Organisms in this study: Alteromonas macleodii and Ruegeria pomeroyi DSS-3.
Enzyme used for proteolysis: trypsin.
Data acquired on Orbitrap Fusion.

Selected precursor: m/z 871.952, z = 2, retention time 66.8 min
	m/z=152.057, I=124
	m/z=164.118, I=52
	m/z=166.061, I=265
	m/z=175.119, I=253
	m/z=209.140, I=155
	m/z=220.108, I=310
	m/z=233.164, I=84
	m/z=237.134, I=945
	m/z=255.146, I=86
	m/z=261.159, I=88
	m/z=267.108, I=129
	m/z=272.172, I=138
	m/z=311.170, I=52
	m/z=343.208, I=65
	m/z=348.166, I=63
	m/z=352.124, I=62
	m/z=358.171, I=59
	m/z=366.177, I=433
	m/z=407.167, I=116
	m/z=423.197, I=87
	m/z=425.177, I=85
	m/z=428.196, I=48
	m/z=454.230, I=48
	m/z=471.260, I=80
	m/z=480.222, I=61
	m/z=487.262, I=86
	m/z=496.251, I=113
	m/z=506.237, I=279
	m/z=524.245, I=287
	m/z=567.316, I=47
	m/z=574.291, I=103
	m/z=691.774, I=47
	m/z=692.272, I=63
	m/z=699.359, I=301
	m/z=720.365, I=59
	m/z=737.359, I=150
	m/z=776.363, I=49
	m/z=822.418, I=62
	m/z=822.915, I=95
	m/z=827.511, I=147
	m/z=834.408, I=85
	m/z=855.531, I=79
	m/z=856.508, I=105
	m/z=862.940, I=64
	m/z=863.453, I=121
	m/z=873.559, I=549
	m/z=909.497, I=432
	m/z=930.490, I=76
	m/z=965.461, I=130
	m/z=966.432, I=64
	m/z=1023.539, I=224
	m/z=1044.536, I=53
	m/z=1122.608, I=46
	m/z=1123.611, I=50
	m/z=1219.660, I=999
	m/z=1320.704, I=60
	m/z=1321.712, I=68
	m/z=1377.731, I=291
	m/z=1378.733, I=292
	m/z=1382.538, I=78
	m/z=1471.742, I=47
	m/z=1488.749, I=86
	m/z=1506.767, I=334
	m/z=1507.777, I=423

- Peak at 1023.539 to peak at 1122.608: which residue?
  The distance between the peaks is 99.069, which fits the residue mass of valine (V), 99.068.

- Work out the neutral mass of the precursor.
  Neutral mass: 1741.889 Da; formula: (m/z − 1.00728) × 2.

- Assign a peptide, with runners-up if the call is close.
  * VHEGTPVNPLPMQAPR: 0.99

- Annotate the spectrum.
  {"1219.660": "y11", "237.134": "b2", "366.177": "b3", "909.497": "y8", "1507.777": "y14 iso1", "1506.767": "y14", "699.359": "y6", "1378.733": "y13 iso1", "1377.731": "y13", "524.245": "b5", "506.237": "b5-18", "175.119": "y1", "1023.539": "y9", "209.140": "a2", "272.172": "y2", "267.108": "HE internal", "496.251": "a5", "822.915": "y15(2+) iso1", "423.197": "b4", "255.146": "y2-17", "1488.749": "y14-18", "834.408": "b8", "425.177": "HEGT internal", "1321.712": "y12 iso1", "343.208": "y3", "862.940": "prec-18(2+)", "348.166": "b3-18", "822.418": "y15(2+)", "1320.704": "y12", "720.365": "b7", "1044.536": "b10", "311.170": "PVN internal", "1123.611": "y10 iso1", "428.196": "PMQA internal", "1471.742": "b14", "1122.608": "y10"}

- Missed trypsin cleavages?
  No missed sites.

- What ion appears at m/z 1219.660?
  The peak at m/z 1219.660 is the ion y11, which here means the last 11 residues (PVNPLPMQAPR), charge 1+.

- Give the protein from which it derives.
  peptidoglycan glycosyltransferase (SPO3725, Q5LM39, Ruegeria pomeroyi), residues 742 to 757.

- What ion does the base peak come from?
  m/z 1219.660 is identified as y11, representing the last 11 residues (PVNPLPMQAPR), charge 1+.